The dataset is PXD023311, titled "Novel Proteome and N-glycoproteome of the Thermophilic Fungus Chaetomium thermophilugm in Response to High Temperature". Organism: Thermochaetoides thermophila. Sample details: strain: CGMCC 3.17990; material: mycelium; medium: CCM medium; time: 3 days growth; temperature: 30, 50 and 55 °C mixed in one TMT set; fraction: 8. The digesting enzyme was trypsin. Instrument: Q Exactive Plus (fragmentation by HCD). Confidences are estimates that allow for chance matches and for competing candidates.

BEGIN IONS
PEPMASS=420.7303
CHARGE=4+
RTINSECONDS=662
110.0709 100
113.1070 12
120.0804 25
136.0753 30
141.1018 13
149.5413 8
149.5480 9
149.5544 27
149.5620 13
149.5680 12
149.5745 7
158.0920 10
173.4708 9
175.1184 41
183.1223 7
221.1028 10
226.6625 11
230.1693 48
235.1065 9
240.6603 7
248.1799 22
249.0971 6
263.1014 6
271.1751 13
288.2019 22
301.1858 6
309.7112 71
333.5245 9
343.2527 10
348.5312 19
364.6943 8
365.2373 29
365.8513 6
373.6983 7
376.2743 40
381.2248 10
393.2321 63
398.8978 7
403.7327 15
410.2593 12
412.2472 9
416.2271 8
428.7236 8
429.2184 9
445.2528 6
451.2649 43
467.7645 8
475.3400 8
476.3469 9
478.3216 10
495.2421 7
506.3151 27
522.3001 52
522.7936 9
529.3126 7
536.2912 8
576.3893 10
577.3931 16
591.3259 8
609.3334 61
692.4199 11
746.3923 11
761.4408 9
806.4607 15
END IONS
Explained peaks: tag ion = 230.1693 | y1 = 376.2743 | y5^2+ = 403.7327 | b1 = 416.2271 | y6^2+ = 467.7645 | b5 = 746.3923 | y5 = 806.4607
Top hit: [TMT6plex]-E[Carbamidomethyl]ASTAQDMLAK[TMT6plex]
Confidence: 35%